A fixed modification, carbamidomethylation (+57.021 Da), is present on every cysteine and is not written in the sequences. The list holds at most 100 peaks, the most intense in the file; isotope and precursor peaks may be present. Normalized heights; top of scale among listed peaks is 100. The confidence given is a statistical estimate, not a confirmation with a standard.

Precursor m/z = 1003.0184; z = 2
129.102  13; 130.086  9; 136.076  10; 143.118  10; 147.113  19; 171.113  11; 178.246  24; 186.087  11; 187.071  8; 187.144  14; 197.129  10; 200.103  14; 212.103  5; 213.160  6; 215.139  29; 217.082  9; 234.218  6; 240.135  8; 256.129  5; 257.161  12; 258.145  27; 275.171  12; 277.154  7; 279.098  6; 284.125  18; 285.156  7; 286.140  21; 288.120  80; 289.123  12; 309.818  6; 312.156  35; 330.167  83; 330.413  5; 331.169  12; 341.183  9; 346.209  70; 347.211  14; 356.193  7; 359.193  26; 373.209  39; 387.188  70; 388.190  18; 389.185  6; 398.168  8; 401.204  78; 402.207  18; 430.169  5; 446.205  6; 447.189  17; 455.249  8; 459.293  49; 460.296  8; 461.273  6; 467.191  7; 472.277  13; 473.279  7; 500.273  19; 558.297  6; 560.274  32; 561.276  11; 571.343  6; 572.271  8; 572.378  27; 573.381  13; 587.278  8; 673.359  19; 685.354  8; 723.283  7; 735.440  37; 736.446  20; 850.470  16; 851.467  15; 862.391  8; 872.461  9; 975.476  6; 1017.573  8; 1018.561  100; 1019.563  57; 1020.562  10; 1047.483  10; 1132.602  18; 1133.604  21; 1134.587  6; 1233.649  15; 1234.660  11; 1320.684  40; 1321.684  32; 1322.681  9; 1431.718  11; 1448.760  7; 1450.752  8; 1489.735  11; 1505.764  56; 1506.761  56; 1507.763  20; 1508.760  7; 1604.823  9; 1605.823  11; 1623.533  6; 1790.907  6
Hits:
* ITDAVGQSTNPAN[Deamidated]YLIAQK (0.99)
Chemical formula: C87H141N23O31 | Calculated mass: 2004.0164 Da | Explained intensity: 87% | Backbone bonds with an ion: 15 of 18 | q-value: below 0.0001 | Neutral mass: 2004.022 Da
What each peak is:
m/z 129.102: y1-H2O
m/z 130.086: y1-NH3
m/z 136.076: immonium Y
m/z 143.118: AV-CO internal
m/z 147.113: y1
m/z 171.113: AV internal
m/z 186.087: GQ internal
m/z 187.071: DA internal
m/z 187.144: a2
m/z 197.129: b2-H2O
m/z 200.103: AQ internal
m/z 212.103: NP internal
m/z 215.139: b2
m/z 217.082: TD internal
m/z 257.161: y2-H2O
m/z 258.145: y2-NH3
m/z 275.171: y2
m/z 277.154: YL internal
m/z 279.098: N[Deamidated]Y internal
m/z 284.125: PAN[Deamidated] internal
m/z 285.156: VGQ internal
m/z 286.140: DAV internal
m/z 288.120: TDA internal
m/z 289.123: TDA internal+i
m/z 312.156: b3-H2O
m/z 330.167: b3
m/z 331.169: b3+i
m/z 346.209: y3
m/z 347.211: y3+i
m/z 356.193: AVGQ internal
m/z 373.209: a4
m/z 387.188: TDAV internal
m/z 388.190: TDAV internal+i
m/z 398.168: NPAN[Deamidated] internal
m/z 401.204: b4
m/z 402.207: b4+i
m/z 447.189: PAN[Deamidated]Y internal
m/z 459.293: y4
m/z 460.296: y4+i
m/z 472.277: a5
m/z 473.279: a5+i
m/z 500.273: b5
m/z 558.297: y10-NH3(2+)
m/z 560.274: PAN[Deamidated]YL internal
m/z 561.276: PAN[Deamidated]YL internal+i
m/z 572.378: y5
m/z 573.381: y5+i
m/z 673.359: PAN[Deamidated]YLI internal
m/z 685.354: b7
m/z 735.440: y6
m/z 736.446: y6+i
m/z 850.470: y7
m/z 851.467: y7+i
m/z 1018.561: y9
m/z 1019.563: y9+i
m/z 1020.562: y9+2i
m/z 1132.602: y10
m/z 1133.604: y10+i
m/z 1233.649: y11
m/z 1234.660: y11+i
m/z 1320.684: y12
m/z 1321.684: y12+i
m/z 1322.681: y12+2i
m/z 1431.718: y13-NH3
m/z 1505.764: y14
m/z 1506.761: y14+i
m/z 1507.763: y14+2i
m/z 1508.760: y14+3i
m/z 1604.823: y15
m/z 1605.823: y15+i
m/z 1790.907: y17

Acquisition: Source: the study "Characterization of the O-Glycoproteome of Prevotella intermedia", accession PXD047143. Sample species: Prevotella intermedia ATCC 25611 = DSM 20706. Sample details: strain: ATCC 25611. The proteins had been digested by trypsin. Run on Orbitrap Fusion Lumos.